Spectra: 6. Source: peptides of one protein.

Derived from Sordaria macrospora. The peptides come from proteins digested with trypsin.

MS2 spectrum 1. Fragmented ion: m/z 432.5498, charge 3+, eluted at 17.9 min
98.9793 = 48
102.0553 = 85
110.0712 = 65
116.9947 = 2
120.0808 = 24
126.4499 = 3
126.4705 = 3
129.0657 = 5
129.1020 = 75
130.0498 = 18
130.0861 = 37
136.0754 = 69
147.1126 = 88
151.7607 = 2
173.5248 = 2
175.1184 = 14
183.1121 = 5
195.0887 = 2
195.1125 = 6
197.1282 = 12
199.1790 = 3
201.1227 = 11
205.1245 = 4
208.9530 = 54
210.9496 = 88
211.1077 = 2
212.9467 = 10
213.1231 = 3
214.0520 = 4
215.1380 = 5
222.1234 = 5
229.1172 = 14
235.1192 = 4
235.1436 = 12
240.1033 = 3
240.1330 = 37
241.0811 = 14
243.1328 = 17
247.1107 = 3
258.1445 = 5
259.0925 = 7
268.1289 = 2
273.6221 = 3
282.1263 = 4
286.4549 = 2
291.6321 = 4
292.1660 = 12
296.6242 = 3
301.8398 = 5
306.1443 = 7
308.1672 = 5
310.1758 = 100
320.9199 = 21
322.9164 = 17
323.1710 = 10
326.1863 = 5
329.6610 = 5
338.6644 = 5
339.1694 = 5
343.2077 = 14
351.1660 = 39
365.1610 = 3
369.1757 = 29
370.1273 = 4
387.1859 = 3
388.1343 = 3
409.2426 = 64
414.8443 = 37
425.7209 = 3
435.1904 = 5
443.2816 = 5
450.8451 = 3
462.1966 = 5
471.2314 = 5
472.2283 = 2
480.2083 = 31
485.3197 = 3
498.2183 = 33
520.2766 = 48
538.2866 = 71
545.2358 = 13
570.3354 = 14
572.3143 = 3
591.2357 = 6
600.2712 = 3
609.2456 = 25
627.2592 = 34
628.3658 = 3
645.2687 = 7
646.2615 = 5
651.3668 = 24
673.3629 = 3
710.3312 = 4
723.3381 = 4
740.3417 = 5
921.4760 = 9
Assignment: EKEEELEVYK
Estimated confidence: firm, 99%
Runners-up: none in contention
Assigned peaks: a1 at 102.0553, y1-H2O at 129.1020, y1-NH3 at 130.0861, imm. Y at 136.0754, y1 at 147.1126, int. EV-CO at 201.1227, y3++ at 205.1245, int. EV-H2O at 211.1077, int. EL-CO at 215.1380, int. EV at 229.1172, b2-H2O at 240.1330, int. EE-H2O at 241.0811, int. EL at 243.1328, b2 at 258.1445, int. EE at 259.0925, y2-H2O at 292.1660, y2 at 310.1758, y5++ at 326.1863, b3-H2O at 369.1757, b3 at 387.1859, int. EEE at 388.1343, y3 at 409.2426, b7-H2O++ at 435.1904, b4-H2O at 498.2183, y4-H2O at 520.2766, y4 at 538.2866, b5-H2O at 627.2592, b5 at 645.2687, y5 at 651.3668, b6-H2O at 740.3417

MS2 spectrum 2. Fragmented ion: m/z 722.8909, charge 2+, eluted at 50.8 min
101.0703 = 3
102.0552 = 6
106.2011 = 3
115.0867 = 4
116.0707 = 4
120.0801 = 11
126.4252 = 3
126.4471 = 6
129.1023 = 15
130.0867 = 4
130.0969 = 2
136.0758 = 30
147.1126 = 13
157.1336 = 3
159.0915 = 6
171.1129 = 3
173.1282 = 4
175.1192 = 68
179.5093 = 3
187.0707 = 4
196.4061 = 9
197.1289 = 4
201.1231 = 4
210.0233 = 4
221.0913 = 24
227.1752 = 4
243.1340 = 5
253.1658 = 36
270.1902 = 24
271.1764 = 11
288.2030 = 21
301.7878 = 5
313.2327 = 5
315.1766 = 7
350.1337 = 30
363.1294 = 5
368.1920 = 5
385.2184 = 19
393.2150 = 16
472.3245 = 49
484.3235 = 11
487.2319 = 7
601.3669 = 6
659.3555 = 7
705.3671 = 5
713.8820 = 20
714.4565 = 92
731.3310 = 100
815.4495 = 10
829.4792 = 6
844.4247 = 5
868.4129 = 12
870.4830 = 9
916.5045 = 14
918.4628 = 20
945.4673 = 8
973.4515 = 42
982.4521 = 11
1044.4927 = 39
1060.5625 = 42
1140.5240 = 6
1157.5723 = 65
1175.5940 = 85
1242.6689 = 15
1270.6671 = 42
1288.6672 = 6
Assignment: LRDGSSDLEALLR
Estimated confidence: firm, 99%
Runners-up: none in contention
Assigned peaks: imm. E at 102.0552, y1 at 175.1192, int. LL at 227.1752, int. LE at 243.1340, b2-NH3 at 253.1658, b2 at 270.1902, y2-NH3 at 271.1764, y2 at 288.2030, b3-NH3 at 368.1920, b3 at 385.2184, y4 at 472.3245, b9++ at 487.2319, y5 at 601.3669, prec-H2O++ at 713.8820, y6 at 714.4565, b7 at 731.3310, y7 at 829.4792, b8 at 844.4247, y8 at 916.5045, a9 at 945.4673, b9 at 973.4515, b10 at 1044.4927, y10 at 1060.5625, b11 at 1157.5723, y11 at 1175.5940, a12 at 1242.6689, b12 at 1270.6671

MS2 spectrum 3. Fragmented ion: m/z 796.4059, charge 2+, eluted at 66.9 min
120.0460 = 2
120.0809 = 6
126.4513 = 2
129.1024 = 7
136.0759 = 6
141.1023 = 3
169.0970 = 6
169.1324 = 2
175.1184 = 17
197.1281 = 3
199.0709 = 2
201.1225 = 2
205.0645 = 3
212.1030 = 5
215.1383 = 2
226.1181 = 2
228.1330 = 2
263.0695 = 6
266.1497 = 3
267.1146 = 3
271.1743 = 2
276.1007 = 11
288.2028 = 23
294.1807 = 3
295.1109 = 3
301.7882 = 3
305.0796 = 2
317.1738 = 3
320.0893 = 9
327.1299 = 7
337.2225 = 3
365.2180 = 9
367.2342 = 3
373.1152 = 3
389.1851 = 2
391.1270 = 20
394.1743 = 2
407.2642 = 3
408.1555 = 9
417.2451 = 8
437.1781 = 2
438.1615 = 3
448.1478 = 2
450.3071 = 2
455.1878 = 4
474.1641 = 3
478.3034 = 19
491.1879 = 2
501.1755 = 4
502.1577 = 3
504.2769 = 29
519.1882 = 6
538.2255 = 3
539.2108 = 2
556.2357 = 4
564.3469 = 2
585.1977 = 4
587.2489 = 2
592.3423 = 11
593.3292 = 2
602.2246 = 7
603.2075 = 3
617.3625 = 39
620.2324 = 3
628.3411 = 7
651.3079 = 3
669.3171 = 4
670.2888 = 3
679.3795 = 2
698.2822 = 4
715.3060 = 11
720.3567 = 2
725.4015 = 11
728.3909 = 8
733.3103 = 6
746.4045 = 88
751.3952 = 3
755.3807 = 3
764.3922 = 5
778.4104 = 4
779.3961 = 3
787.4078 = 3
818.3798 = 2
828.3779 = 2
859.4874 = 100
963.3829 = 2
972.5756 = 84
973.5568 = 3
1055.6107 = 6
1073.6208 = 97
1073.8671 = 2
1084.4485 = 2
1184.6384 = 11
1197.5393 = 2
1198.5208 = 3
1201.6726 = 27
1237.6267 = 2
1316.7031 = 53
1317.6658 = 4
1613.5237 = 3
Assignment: AGM[Oxidation]DQTLIELSELR
Estimated confidence: firm, 99%
Runners-up: none in contention
Assigned peaks: y1 at 175.1184, int. TL-H2O at 197.1281, int. LS at 201.1225, int. GM[Oxidation] at 205.0645, b3-CH4SO at 212.1030, int. TL at 215.1383, int. M[Oxidation]D at 263.0695, y2-NH3 at 271.1743, b3 at 276.1007, y2 at 288.2028, int. GM[Oxidation]D at 320.0893, b4-CH4SO at 327.1299, b4-H2O at 373.1152, b4 at 391.1270, y3 at 417.2451, int. GM[Oxidation]DQ at 448.1478, b5-CH4SO at 455.1878, a5 at 491.1879, b5-H2O at 501.1755, b5-NH3 at 502.1577, y4 at 504.2769, b5 at 519.1882, b6-CH4SO at 556.2357, y10-H2O++ at 592.3423, b6-H2O at 602.2246, b6-NH3 at 603.2075, y5 at 617.3625, b6 at 620.2324, b7-CH4SO at 669.3171, b7-H2O at 715.3060, y6-H2O at 728.3909, b7 at 733.3103, y6 at 746.4045, y7 at 859.4874, y8 at 972.5756, y9-H2O at 1055.6107, y9 at 1073.6208, y10-NH3 at 1184.6384, y10 at 1201.6726, y11 at 1316.7031

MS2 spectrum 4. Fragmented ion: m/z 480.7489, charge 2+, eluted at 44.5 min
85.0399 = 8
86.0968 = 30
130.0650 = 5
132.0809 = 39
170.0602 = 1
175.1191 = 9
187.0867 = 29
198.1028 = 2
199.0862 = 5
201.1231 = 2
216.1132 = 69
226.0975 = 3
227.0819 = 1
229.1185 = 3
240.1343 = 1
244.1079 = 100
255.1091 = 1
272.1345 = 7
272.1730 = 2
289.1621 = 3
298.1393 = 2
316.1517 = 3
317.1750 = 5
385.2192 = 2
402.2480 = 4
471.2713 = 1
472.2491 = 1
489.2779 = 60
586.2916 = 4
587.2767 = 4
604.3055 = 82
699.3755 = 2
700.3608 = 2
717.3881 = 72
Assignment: GWIDSLNR
Estimated confidence: firm, 99%
Runners-up: none in contention
Assigned peaks: imm. L/I at 86.0968, y1 at 175.1191, int. SL at 201.1231, a2 at 216.1132, b2-H2O at 226.0975, int. ID at 229.1185, b2 at 244.1079, y2-NH3 at 272.1345, y2 at 289.1621, int. IDS-H2O at 298.1393, int. IDS at 316.1517, y3-NH3 at 385.2192, y3 at 402.2480, y4-H2O at 471.2713, y4-NH3 at 472.2491, y4 at 489.2779, y5-H2O at 586.2916, y5-NH3 at 587.2767, y5 at 604.3055, y6-H2O at 699.3755, y6-NH3 at 700.3608, y6 at 717.3881

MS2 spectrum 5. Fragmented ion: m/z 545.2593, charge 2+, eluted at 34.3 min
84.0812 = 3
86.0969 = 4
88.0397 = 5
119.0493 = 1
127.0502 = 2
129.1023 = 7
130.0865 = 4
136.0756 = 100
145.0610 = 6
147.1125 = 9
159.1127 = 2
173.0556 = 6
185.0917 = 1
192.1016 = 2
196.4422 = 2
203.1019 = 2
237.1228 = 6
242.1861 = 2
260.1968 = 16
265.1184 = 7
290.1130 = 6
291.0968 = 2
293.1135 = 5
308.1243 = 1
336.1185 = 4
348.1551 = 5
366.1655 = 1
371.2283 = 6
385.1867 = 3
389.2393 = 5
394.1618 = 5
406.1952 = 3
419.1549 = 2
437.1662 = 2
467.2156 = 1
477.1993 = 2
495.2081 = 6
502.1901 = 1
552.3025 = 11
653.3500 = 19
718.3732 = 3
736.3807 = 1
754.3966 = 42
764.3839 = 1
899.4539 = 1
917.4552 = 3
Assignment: DGYTTYELK
Estimated confidence: firm, 99%
Runners-up: none in contention
Assigned peaks: imm. K-NH3 at 84.0812, imm. L/I at 86.0969, a1 at 88.0397, y1-H2O at 129.1023, y1-NH3 at 130.0865, imm. Y at 136.0756, a2 at 145.0610, y1 at 147.1125, b2 at 173.0556, int. TT-H2O at 185.0917, int. TT at 203.1019, int. YT-CO at 237.1228, y2-H2O at 242.1861, y2 at 260.1968, int. YT at 265.1184, int. YE at 293.1135, a3 at 308.1243, b3 at 336.1185, int. YTT-H2O at 348.1551, int. YTT at 366.1655, y3-H2O at 371.2283, y3 at 389.2393, int. TYE at 394.1618, int. YEL at 406.1952, b4-H2O at 419.1549, b4 at 437.1662, int. TTYE at 495.2081, y4 at 552.3025, y5 at 653.3500, y6-H2O at 736.3807, y6 at 754.3966, y7-H2O at 899.4539, y7 at 917.4552

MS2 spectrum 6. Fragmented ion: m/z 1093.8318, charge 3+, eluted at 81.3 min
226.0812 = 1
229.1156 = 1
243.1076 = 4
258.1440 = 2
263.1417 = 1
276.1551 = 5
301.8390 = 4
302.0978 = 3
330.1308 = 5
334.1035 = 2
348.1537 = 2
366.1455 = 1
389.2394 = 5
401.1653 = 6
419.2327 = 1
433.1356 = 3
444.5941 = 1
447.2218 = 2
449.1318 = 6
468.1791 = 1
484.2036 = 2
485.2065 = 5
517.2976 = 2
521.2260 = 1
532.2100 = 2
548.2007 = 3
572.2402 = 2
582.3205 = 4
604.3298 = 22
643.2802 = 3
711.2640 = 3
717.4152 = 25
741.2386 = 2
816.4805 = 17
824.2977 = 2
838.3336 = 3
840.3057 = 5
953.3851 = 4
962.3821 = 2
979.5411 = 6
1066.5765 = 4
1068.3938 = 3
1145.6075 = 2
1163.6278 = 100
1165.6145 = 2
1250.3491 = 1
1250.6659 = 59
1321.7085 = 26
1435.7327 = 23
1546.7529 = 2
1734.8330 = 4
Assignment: VDDAM[Oxidation]YELDSTMSAGNQNASPSYVLSQIEK
Estimated confidence: firm, 99%
Runners-up: none in contention
Assigned peaks: int. LD at 229.1156, int. NQ at 243.1076, y2-H2O at 258.1440, y2 at 276.1551, int. DDA at 302.0978, b3 at 330.1308, int. DAM[Oxidation] at 334.1035, int. PSY at 348.1537, y3 at 389.2394, b4 at 401.1653, int. PSYV at 447.2218, int. DDAM[Oxidation] at 449.1318, b5-CH4SO at 484.2036, y4 at 517.2976, int. YELD at 521.2260, b5 at 548.2007, y10++ at 582.3205, y5 at 604.3298, b6 at 711.2640, y6 at 717.4152, y7 at 816.4805, b7 at 840.3057, b8 at 953.3851, y8 at 979.5411, y9 at 1066.5765, y10-H2O at 1145.6075, y10 at 1163.6278, y11 at 1250.6659, y12 at 1321.7085, y13 at 1435.7327

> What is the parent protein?
Cytoskeleton assembly control protein SLA2 (SMACR_05400, A0A8S8ZMF4).

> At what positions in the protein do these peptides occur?
GWIDSLNR (95-102), LRDGSSDLEALLR (582-594), EKEEELEVYK (595-604), AGMDQTLIELSELR (605-618), VDDAMYELDSTMSAGNQNASPSYVLSQIEK (658-687), DGYTTYELK (848-856).

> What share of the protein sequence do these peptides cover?
Residue count: 84 covered of 1053 total (8%).